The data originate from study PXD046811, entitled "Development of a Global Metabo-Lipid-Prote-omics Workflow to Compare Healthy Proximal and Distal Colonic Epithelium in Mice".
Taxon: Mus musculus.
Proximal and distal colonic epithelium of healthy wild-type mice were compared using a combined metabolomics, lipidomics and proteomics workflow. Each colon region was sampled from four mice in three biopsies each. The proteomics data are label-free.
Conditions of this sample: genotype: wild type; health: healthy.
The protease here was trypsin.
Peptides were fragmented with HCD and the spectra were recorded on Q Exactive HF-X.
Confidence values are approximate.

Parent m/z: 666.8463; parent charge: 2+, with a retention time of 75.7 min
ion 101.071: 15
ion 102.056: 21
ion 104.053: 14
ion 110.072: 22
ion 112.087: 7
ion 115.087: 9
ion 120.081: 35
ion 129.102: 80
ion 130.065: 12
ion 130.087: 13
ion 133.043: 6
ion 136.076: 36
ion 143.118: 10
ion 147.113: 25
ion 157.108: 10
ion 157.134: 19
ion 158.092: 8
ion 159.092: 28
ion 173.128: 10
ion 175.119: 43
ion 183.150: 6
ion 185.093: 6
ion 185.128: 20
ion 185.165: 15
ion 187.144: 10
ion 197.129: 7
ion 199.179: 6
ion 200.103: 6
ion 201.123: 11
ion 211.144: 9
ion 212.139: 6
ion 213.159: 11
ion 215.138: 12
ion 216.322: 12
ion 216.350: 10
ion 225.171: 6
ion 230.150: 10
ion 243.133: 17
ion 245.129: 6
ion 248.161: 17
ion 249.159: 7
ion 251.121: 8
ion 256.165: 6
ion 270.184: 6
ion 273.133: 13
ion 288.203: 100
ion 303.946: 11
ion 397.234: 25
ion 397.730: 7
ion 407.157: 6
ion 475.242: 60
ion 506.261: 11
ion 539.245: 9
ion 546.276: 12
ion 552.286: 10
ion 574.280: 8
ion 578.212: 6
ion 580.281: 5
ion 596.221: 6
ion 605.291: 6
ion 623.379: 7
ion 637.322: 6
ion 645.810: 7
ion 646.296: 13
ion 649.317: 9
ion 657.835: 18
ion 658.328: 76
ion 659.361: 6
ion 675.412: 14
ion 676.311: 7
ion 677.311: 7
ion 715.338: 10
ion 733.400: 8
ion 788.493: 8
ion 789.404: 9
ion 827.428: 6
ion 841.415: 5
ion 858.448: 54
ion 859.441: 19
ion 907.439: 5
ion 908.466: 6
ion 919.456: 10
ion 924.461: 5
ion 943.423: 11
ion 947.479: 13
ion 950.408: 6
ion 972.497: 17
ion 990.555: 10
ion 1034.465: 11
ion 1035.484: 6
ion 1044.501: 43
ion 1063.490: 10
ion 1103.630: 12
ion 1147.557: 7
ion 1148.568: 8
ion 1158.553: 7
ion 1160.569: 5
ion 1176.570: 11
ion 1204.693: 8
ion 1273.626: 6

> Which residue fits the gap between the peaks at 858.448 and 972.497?
The peaks are 114.049 apart, matching asparagine (N) with residue mass 114.043.

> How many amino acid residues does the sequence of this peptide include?
Peptide length = 10 residues.

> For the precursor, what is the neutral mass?
1331.678 Da, from (m/z − 1.00728) × 2.

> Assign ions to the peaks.
y1 +R = 175.119, y3 +NW = 475.242, y5 +SD = 677.311, y7 +SW = 950.408, y8 +L = 1063.490, y9 +L = 1176.570, b7 = 858.448, b8 +N = 972.497, b9 +W = 1158.553, y1-H2O = 157.108, y1-NH3 = 158.092, y9-NH3²⁺ = 580.281, b7-NH3 = 841.415, prec-H2O²⁺ = 657.835, prec-NH3²⁺ = 658.328, immonium R-NH3 = 112.087, immonium W = 159.092

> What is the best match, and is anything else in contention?
1. RLLSWSDNWR	99%

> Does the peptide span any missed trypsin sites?
Total missed: 1 (after R1).